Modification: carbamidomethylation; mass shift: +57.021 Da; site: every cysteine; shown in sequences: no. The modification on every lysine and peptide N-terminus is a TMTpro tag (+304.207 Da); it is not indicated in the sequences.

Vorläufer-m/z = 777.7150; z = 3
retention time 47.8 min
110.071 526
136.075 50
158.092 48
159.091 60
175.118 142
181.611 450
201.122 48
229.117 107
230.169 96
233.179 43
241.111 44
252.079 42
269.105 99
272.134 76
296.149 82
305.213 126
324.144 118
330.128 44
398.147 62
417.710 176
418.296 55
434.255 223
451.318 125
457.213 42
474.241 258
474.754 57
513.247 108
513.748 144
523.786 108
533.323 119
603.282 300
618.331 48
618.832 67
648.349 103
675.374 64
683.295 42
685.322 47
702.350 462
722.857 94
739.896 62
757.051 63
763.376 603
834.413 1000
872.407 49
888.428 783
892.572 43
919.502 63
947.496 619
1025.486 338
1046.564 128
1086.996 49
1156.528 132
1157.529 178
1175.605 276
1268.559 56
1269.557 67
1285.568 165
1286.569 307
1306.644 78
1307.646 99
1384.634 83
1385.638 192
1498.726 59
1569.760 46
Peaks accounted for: 175.118 = y1 +R, 474.241 = y4 +GQN, 603.282 = y5 +E, 702.350 = y6 +V, 888.428 = y7 +W, 1025.486 = y8 +H, 513.247 = y8^2, 1156.528 = y9 +M, 1285.568 = y10 +E, 1384.634 = y11 +V, 434.255 = b1 +E, 533.323 = b2 +V, 648.349 = b3 +D, 763.376 = b4 +D, 834.413 = b5 +A, 947.496 = b6 +L, 1046.564 = b7 +V, 1175.605 = b8 +E, 1306.644 = b9 +M, 158.092 = y1-NH3, 272.134 = y2-NH3, 457.213 = y4-NH3, 685.322 = y6-NH3, 919.502 = a6, 201.122 = int VE-CO, 229.117 = int VE, 241.111 = int MH-CO, 269.105 = int MH, 296.149 = int HW-CO, 324.144 = int HW, 330.128 = int VDD, 398.147 = int EMH, 110.071 = imm(H), 159.091 = imm(W), 305.213 = intact tag, 1157.529 = y9 13C, 1307.646 = b9 13C
Candidates:
  EVDDALVEMHWVEGQNR (confidence 0.99)
Mods: only the fixed ones
Formula: C94[13C]7H156N26[15N]2O33S
Theoretical neutral mass: 2330.1286 Da
Precursor error: -2.3 ppm
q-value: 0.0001
Protein: RNA N(6)-adenosine-methyltransferase METTL16 (METTL16, Q86W50)
Taxon: Homo sapiens

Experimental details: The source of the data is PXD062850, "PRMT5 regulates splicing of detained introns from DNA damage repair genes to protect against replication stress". Organism: Homo sapiens. Experimental condition: material: Merkel cell carcinoma cells. Cleavage enzyme: trypsin. Recorded with HCD fragmentation (instrument: Orbitrap Eclipse).